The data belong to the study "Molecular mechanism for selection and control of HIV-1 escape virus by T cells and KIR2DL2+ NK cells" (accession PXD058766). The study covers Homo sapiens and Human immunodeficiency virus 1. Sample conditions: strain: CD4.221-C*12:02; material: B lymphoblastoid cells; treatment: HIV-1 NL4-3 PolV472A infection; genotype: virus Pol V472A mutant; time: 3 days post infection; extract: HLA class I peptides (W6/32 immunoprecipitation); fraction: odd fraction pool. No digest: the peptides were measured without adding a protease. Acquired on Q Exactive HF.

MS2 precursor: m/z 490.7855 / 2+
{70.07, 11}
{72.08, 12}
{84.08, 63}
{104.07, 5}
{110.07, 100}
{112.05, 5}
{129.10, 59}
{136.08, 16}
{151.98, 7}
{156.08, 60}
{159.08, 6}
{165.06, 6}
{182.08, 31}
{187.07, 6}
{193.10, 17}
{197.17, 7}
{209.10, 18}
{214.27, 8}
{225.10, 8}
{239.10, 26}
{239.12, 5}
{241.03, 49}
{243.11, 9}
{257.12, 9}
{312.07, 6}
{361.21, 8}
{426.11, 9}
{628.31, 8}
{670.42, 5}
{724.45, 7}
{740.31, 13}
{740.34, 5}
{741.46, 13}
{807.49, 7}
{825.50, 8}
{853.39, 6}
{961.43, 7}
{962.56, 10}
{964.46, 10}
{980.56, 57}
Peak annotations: 156.08 is y1 +H | 243.11 is y2 +S | 825.50 is b8 | 225.10 is y2-H2O | 807.49 is b8-H2O | 980.56 is prec | 70.07 is P immonium | 84.08 is K-NH3 immonium | 110.07 is H immonium
Best hit: RIKPAATSH
Assignment confidence: possible
Alternative assignments: -